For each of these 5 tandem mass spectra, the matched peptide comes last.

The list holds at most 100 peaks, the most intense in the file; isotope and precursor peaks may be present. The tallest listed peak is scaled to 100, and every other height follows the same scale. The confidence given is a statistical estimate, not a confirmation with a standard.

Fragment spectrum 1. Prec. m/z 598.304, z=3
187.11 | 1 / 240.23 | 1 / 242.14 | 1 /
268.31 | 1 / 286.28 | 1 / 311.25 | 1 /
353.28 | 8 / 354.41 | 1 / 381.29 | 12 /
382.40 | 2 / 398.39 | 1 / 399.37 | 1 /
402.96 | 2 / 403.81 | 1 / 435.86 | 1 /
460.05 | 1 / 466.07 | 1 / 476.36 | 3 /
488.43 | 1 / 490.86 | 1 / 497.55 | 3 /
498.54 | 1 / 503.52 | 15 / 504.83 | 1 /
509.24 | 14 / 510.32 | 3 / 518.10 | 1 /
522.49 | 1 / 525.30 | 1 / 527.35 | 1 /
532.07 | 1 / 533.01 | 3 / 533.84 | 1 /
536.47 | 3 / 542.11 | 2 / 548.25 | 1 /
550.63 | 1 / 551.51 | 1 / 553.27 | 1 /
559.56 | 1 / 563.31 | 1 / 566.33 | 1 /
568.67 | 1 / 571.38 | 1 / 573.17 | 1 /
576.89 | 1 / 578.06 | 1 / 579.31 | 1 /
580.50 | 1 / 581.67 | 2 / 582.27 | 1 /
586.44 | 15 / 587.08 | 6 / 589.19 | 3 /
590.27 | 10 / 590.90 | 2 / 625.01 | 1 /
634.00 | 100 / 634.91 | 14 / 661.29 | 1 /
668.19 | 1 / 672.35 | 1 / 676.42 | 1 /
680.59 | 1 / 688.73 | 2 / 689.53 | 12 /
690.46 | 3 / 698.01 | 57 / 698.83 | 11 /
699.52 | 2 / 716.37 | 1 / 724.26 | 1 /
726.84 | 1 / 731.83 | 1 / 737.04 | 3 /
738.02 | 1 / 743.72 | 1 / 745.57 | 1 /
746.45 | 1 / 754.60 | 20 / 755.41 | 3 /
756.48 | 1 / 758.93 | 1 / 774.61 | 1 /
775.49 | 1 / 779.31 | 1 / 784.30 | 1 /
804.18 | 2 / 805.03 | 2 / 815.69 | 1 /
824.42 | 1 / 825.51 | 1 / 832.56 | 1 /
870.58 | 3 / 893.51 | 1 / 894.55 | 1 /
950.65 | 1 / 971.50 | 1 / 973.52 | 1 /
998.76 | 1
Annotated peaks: y7++ 402.96, y8++ +F 476.36, y9++ +L 533.01, y10++ +D 590.27, y11++ +S 634.00, y12++ +Q 698.01, y13++ +L 754.60, y13+++ 503.52, y14+++ +V 536.47, b4-H2O 381.29, b5-H2O 509.24, a6 586.44, b4-H2O isotope 382.40
Top candidate: EGVLQSDLFKDDDLAK
Posterior probability: 90%
Cleavages seen: 8 of 15
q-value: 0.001

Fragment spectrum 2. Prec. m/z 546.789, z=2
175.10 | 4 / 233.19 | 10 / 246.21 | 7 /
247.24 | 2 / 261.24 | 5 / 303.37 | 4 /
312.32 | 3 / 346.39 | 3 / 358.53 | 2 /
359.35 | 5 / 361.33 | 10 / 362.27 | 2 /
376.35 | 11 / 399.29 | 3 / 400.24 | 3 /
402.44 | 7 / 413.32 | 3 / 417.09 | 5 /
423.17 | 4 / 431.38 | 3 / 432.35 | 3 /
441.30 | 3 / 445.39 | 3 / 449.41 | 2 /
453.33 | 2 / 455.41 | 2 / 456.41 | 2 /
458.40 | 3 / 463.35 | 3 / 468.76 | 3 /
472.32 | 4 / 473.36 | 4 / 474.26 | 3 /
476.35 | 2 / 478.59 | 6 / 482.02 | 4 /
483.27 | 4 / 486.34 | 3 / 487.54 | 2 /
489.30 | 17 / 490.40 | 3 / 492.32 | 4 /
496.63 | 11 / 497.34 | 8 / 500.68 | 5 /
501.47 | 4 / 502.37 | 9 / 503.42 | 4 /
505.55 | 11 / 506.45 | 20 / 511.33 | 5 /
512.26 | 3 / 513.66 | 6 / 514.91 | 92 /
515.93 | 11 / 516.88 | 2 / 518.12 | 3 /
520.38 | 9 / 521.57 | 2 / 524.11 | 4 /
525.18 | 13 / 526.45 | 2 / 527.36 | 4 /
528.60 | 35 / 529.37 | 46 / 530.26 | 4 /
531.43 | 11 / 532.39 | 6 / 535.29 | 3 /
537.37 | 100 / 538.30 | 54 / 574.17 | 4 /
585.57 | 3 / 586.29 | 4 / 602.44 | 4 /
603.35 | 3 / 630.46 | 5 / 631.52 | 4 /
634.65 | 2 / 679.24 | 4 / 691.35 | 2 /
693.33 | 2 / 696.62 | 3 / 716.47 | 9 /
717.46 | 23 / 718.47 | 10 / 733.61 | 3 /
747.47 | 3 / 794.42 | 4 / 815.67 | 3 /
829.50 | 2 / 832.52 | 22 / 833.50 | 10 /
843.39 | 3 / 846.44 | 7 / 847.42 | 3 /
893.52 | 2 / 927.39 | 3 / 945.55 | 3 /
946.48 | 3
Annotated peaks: y1 +R 175.10, y2 +K 303.37, y3 +V 402.44, y4 +E 531.43, y5 +V 630.46, y6 +S 717.46, y7 +D 832.52, y8 +I 945.55, b2 +M(ox)I 261.24, b3 +D 376.35, b4 +S 463.35, b6 +VE 691.35, a2 233.19, precursor-H2O++ 537.37, y6 isotope 718.47, y7 isotope 833.50
Top candidate: M(ox)IDSVEVKR
Posterior probability: 99%
Cleavages seen: 8 of 8
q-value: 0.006

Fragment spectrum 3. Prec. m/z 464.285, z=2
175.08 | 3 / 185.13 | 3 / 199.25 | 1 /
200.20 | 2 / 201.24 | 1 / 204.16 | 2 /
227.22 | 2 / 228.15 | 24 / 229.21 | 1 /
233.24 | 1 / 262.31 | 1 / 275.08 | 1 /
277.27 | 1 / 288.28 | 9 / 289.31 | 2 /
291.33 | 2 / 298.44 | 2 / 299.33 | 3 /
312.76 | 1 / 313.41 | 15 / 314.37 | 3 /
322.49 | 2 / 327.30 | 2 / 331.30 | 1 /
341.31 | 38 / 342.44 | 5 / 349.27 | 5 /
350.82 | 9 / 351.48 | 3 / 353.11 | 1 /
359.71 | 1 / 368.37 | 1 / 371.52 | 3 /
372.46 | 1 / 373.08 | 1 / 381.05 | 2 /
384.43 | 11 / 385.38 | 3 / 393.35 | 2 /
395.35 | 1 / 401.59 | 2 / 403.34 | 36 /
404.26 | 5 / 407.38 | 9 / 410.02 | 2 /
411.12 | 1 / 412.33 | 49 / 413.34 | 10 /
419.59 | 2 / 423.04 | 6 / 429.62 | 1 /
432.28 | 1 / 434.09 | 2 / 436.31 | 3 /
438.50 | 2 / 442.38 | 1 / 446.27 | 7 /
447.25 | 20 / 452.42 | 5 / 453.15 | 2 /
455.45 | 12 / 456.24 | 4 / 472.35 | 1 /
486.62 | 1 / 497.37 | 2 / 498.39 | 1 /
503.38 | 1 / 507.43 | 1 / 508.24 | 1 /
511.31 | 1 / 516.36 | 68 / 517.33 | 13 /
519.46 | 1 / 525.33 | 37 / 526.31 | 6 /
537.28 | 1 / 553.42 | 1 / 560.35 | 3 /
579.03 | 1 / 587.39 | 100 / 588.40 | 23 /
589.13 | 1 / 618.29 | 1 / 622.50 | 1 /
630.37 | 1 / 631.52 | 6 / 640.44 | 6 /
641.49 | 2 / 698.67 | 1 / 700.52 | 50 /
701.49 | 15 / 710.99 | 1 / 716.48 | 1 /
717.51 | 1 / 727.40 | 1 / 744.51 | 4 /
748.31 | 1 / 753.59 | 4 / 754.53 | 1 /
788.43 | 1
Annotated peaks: y1 +R 175.08, y2 +L 288.28, y3 +D 403.34, y4 +I 516.36, y5 +A 587.39, y6 +I 700.52, y6++ 350.82, y7++ +I 407.38, b3 +GGI 228.15, b4 +I 341.31, b5 +A 412.33, b6 +I 525.33, b7 +D 640.44, b8 +L 753.59, a3 200.20, a6 497.37, precursor-H2O++ 455.45, y3 isotope 404.26, b5 isotope 413.34, y4 isotope 517.33, b6 isotope 526.31, y5 isotope 588.40, b7 isotope 641.49, y6 isotope 701.49, b8 isotope 754.53
Top candidate: GGIIAIDLR
Posterior probability: 99%
Cleavages seen: 7 of 8
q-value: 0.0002

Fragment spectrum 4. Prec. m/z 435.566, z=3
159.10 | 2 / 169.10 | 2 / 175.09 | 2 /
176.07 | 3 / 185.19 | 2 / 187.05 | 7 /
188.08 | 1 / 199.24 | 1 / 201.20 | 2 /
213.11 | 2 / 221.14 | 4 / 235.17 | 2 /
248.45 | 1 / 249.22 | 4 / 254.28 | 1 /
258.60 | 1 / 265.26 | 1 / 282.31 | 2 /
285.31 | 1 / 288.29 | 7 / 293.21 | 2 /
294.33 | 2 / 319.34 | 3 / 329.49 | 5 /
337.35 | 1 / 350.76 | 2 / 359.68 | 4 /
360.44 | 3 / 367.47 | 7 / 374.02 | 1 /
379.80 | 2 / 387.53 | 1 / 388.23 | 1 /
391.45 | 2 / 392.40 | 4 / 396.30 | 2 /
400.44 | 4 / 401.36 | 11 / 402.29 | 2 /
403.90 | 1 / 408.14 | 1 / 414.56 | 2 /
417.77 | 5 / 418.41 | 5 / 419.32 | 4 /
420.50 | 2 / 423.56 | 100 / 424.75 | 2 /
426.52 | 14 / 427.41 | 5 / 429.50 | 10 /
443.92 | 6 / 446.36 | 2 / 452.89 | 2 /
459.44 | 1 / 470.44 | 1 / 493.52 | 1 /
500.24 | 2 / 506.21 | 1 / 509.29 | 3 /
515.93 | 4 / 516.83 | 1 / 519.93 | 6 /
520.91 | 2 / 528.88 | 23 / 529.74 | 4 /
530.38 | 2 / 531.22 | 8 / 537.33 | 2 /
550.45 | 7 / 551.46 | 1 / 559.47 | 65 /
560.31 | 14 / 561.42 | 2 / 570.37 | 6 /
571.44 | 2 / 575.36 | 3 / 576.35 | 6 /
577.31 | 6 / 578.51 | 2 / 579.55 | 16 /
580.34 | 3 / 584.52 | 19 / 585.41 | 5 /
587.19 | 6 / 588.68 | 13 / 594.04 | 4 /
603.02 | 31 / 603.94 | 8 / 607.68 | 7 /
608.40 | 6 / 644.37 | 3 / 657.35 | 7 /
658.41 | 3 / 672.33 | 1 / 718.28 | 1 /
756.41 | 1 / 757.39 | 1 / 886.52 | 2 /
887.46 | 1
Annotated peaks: y1 +R 175.09, y2 +L 288.29, y3 +I 401.36, y5 +GE 587.19, y9++ 528.88, y10++ +T 579.55, b2 +FT 249.22, b5 +KEP 603.02, b6++ +D 359.68, b9++ +GEI 509.29, a2 221.14, precursor-H2O+++ 429.50, y3 isotope 402.29, b5 isotope 603.94
Top candidate: FTKEPDGEILR
Posterior probability: 99%
Cleavages seen: 7 of 10
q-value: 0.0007

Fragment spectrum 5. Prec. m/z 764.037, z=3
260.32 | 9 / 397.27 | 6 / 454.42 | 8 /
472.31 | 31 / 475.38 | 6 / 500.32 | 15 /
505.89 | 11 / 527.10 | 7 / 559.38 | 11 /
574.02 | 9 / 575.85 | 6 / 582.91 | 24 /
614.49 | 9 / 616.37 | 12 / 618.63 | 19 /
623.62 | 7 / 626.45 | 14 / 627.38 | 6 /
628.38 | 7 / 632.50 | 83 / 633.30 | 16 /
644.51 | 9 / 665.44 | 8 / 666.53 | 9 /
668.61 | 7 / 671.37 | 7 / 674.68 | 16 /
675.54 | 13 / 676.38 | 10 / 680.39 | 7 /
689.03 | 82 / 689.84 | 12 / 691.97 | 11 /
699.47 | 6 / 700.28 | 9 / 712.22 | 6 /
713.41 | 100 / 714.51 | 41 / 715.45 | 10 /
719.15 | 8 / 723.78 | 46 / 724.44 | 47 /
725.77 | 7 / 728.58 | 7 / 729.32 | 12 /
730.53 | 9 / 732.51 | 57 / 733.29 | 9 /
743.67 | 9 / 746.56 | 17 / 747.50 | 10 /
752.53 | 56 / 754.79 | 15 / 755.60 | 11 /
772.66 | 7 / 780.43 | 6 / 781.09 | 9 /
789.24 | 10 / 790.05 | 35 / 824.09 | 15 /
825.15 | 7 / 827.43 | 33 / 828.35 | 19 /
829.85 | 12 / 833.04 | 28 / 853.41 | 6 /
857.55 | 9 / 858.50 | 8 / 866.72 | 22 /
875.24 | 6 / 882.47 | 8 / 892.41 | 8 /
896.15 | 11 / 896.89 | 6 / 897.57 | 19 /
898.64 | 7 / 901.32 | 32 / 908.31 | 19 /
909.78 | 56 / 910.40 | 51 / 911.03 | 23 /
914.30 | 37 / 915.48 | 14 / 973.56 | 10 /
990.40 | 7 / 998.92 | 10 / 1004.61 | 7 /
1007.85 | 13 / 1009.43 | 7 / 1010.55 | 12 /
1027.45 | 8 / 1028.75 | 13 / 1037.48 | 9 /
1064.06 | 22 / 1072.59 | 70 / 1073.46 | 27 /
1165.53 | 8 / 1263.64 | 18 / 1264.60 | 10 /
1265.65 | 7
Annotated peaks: y2 +IK 260.32, y4 +PD 472.31, y5 +S 559.38, y6 +G 616.37, y7 +P 713.41, y8 +N 827.43, y9 +S 914.30, y10 +I 1027.45, y12++ +EV 628.38, b6++ 397.27, b9++ +LEE 582.91, b10 +V 1263.64, b10++ 632.50, b11++ +I 689.03, b12++ +S 732.51, b13++ +N 789.24, b15++ +PG 866.72, b16++ +S 909.78, b19++ +PDI 1072.59, b13-H2O++ 780.43, b15-H2O++ 857.55, y7 isotope 714.51, y8 isotope 828.35, y9 isotope 915.48, b10 isotope 1264.60
Top candidate: SNQHYYLEEVISNPGSPDIK
Posterior probability: 99%
Cleavages seen: 12 of 19
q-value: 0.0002

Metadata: Organisms in this study: Bathymodiolus thermophilus and Bathymodiolus azoricus. The sample: material: gill tissue. Protease: trypsin. Fragment tolerance: 0.5 m/z.